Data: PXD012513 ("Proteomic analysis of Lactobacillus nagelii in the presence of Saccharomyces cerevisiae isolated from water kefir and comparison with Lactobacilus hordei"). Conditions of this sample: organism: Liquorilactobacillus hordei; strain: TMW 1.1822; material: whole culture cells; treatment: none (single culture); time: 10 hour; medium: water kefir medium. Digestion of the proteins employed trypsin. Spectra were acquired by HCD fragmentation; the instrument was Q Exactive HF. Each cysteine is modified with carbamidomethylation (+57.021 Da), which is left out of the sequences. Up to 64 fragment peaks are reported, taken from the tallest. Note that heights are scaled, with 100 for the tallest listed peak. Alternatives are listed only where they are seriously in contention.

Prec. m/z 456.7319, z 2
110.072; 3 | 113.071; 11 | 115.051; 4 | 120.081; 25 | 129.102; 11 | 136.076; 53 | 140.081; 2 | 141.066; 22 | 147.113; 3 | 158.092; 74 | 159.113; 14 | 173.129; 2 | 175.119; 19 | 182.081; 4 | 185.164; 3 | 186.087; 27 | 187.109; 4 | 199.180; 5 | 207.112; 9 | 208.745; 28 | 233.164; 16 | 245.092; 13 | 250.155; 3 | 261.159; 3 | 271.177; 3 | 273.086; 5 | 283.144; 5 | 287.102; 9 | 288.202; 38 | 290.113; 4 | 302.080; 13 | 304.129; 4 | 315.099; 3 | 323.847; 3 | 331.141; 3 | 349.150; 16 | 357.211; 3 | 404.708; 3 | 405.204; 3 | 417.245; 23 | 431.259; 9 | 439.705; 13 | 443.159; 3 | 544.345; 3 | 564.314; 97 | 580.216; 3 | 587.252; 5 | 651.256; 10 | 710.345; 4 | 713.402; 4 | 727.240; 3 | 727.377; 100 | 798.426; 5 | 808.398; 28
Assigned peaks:
y_1 +R	175.119
y_2 +L	288.202
y_3 +E	417.245
y_4 +F	564.314
y_5 +Y	727.377
b_2 +NA	186.087
b_3 +Y	349.150
y_2-NH3	271.177
y_5-NH3	710.345
b_3-H2O	331.141
a_2	158.092
imm. F	120.081
imm. Y	136.076
Leading candidate: NAYFELR
Estimated confidence: confident, 99%
Calculated mass: 911.4501 Da
Mass error: -1.0 ppm
Share of listed intensity explained: 61%
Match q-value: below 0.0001
From protein: Fructose-1,6-bisphosphatase class 3 (fbp, A0A3Q8CA83)
Position in protein: 501-507
Residues the ladder does not order: N1-A2